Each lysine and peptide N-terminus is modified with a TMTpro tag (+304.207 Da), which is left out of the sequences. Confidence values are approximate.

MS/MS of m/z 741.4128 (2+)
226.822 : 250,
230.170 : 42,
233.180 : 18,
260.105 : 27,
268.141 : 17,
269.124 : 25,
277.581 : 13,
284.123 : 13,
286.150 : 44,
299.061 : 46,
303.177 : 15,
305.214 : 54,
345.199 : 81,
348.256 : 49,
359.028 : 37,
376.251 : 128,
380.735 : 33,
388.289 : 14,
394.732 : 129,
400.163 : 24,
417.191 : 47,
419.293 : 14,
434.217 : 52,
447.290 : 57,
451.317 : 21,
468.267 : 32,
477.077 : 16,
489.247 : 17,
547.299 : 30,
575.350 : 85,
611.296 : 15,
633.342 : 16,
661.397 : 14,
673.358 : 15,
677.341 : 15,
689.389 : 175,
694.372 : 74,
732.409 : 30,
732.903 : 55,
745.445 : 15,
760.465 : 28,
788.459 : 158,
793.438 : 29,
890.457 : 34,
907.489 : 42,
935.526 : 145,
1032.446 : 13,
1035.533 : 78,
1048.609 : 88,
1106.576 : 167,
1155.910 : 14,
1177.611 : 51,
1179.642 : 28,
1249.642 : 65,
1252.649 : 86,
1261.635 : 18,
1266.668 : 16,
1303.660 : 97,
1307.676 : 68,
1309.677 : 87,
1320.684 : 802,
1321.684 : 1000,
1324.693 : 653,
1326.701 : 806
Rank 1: AAQNVFLMQR
Assignment confidence: 99%
Formula: C59[13C]7H109N17[15N]2O17S
Precursor mass error: -2.3 ppm
From protein: Flagellar protein FliL (fliL, Q6MPP4)
Location: 197-206
Species: Bdellovibrio bacteriovorus
Order not fixed by the main ion series: Q9-R10
Fragment assignments:
286.150,y2-NH3
303.177,y2
305.214,cleaved tag
348.256,a1
376.251,b1
417.191,y3-NH3
419.293,a2
434.217,y3
447.290,b2
489.247,int. QNVF
547.299,y4
575.350,b3
661.397,a4
677.341,y5-NH3
689.389,b4
694.372,y5
732.409,parent-H2O++
732.903,parent-NH3++
760.465,a5
788.459,b5
793.438,y6
890.457,y7-NH3
907.489,y7
935.526,b6
1035.533,y8
1048.609,b7
1106.576,y9
1179.642,b8

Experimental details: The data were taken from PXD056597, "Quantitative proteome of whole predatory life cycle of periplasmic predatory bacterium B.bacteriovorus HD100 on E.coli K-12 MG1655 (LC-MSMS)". organism=Bdellovibrio bacteriovorus HD100. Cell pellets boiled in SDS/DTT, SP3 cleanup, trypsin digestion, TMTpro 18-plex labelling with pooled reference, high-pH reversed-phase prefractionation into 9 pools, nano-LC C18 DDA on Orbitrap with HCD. Experimental condition: strain: HD100 and K-12 MG1655; material: cell pellet; genotype: wild type; medium: Ca/HEPES buffer. The proteins were cleaved with trypsin. For these measurements the instrument was Orbitrap Fusion Lumos.